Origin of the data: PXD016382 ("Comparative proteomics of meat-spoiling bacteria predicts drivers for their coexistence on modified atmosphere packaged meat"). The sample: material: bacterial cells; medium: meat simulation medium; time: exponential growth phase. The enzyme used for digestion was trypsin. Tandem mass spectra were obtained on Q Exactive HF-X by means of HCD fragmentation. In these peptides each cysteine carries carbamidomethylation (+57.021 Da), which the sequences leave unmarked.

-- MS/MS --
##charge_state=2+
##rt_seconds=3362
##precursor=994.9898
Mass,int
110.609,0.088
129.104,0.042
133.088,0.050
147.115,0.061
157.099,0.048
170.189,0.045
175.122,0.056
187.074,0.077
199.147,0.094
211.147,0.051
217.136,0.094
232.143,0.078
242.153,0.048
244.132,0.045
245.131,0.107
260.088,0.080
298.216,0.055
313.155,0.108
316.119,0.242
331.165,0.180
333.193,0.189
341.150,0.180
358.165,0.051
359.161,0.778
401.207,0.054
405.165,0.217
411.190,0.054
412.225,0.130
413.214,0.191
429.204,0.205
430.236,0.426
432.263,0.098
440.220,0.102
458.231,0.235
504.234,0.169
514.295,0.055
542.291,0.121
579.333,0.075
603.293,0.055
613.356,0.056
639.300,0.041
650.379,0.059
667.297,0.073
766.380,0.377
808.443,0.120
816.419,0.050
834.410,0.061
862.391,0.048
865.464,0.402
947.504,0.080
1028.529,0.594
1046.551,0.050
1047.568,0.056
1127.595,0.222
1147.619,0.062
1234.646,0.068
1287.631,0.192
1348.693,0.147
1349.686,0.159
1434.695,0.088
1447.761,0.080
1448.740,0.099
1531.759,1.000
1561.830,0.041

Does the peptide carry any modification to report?
No modification to report.

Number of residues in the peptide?
Peptide length = 19 residues.

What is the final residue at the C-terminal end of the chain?
Arginine, written R.

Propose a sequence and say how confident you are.
1. VGSDVPFCVYGGTAFVTGR 0.99

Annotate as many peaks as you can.
129.104 -> a2 | 157.099 -> b2 | 175.122 -> y1 | 217.136 -> internal PF-28 | 232.143 -> y2 | 244.132 -> b3 | 245.131 -> internal PF | 331.165 -> a4 | 333.193 -> y3 | 341.150 -> b4-18 | 359.161 -> b4 | 405.165 -> internal PFC | 430.236 -> a5 | 432.263 -> y4 | 440.220 -> b5-18 | 458.231 -> b5 | 504.234 -> internal VPFC | 579.333 -> y5 | 667.297 -> internal PFCVY | 766.380 -> y14^2 | 808.443 -> y8 | 862.391 -> b8 | 865.464 -> y9 | 1028.529 -> y10 | 1127.595 -> y11 | 1287.631 -> y12 | 1434.695 -> y13 | 1531.759 -> y14

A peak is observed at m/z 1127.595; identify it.
What appears at m/z 1127.595 is y11, namely the last 11 residues (VYGGTAFVTGR), charge 1+.

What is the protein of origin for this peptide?
4-diphosphocytidyl-2-C-methyl-D-erythritol kinase (ispE, A0AAW8R7V6, Carnobacterium divergens), residues 133 to 151.

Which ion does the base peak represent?
Identity of m/z 1531.759: y14 - the last 14 residues (PFCVYGGTAFVTGR), charge 1+.

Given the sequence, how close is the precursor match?
Theoretical m/z 994.9804; mass error +9.5 ppm.